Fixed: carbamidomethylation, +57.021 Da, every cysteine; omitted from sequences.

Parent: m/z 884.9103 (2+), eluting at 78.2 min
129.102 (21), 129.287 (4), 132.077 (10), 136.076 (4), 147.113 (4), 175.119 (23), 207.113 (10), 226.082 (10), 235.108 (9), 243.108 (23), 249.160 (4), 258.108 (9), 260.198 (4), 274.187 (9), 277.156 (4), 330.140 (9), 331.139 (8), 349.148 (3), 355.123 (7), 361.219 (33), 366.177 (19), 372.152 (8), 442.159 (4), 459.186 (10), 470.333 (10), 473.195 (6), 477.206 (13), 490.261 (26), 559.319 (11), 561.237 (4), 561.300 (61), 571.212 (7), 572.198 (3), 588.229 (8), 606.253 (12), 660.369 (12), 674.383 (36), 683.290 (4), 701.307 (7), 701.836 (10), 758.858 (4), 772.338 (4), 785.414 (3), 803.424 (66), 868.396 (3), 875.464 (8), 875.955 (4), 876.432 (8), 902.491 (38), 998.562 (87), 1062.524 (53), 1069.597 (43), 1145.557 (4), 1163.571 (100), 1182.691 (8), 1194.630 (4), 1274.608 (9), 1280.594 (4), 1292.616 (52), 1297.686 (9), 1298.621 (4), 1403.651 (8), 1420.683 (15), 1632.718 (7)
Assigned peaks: [(175.119, "y1 +R"), (274.187, "y2 +V"), (361.219, "y3 +S"), (490.261, "y4 +E"), (561.300, "y5 +A"), (674.383, "y6 +I"), (803.424, "y7 +E"), (902.491, "y8 +V"), (1062.524, "y9 +C"), (1163.571, "y10 +T"), (1292.616, "y11 +E"), (1420.683, "y12 +Q"), (235.108, "b2 +FS"), (349.148, "b3 +N"), (477.206, "b4 +Q"), (606.253, "b5 +E"), (785.414, "y7-H2O"), (1145.557, "y10-H2O"), (1274.608, "y11-H2O"), (1403.651, "y12-NH3"), (701.836, "y12-H2O^2"), (758.858, "y13-H2O^2"), (331.139, "b3-H2O"), (207.113, "a2"), (243.108, "NQ internal"), (258.108, "QE internal"), (330.140, "SNQ internal"), (372.152, "NQE internal"), (459.186, "SNQE internal"), (473.195, "NQET internal")]
Proposed sequence: FSNQETCVEIAESVR
Probability correct: 99%
Modified residues: only the fixed ones
Calculated mass: 1767.8098 Da
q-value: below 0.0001
Protein match: ribose-phosphate diphosphokinase (NEMVEDRAFT_v1g180130, A7RNC7)
Position in protein: 35-49
Taxon: Nematostella vectensis
Observed mass: 1767.806 Da

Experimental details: The sample analysed here came from Nematostella vectensis. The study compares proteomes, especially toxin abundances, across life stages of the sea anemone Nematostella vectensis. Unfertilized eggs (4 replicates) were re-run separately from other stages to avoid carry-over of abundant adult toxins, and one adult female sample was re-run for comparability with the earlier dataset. Cleavage enzyme: trypsin. MS/MS on Q Exactive, fragmentation by HCD.